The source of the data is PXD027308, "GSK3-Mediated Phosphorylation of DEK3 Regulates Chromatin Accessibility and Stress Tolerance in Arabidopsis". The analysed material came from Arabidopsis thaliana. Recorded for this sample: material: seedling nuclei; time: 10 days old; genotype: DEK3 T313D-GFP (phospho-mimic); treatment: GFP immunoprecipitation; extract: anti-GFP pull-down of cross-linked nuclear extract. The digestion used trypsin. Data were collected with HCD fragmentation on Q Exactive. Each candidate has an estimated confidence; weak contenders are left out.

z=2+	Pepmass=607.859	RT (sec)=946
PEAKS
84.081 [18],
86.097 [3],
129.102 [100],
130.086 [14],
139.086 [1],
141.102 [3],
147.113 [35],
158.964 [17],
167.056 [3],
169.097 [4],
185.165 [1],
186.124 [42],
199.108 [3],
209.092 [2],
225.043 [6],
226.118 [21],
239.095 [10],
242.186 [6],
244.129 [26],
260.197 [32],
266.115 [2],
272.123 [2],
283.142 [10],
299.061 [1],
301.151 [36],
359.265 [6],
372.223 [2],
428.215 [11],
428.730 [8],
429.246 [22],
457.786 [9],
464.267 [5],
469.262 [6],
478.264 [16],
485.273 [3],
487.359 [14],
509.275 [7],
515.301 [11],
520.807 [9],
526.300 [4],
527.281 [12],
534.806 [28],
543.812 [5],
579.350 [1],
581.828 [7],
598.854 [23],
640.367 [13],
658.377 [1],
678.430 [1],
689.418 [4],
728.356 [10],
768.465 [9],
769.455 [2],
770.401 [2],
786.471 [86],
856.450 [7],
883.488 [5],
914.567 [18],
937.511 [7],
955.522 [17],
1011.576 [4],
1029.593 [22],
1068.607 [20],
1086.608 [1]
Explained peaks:
147.11,y1 +K
260.20,y2 +L
359.27,y3 +V
487.36,y4 +K
689.42,y6 +SD
786.47,y7 +P
914.57,y8 +K
457.79,y8++
1029.59,y9 +D
515.30,y9++
579.35,y10++ +K
186.12,b2 +GK
301.15,b3 +D
429.25,b4 +K
526.30,b5 +P
728.36,b7 +SD
856.45,b8 +K
428.73,b8++
955.52,b9 +V
478.26,b9++
1068.61,b10 +L
534.81,b10++
129.10,y1-H2O
130.09,y1-NH3
242.19,y2-H2O
768.47,y7-H2O
1011.58,y9-H2O
169.10,b2-NH3
283.14,b3-H2O
509.28,b5-NH3
937.51,b9-H2O
469.26,b9-H2O++
598.85,parent-H2O++
244.13,internal-KD
372.22,internal-KDK
428.22,internal-DKPS
527.28,internal-PSDKV
640.37,internal-PSDKVL
84.08,imm K-NH3
86.10,imm L/I
Likeliest peptide: GKDKPSDKVLK (99%)
Modifications: none
Backbone bonds with an ion: 9 of 10
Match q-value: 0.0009
Measured neutral mass: 1213.703 Da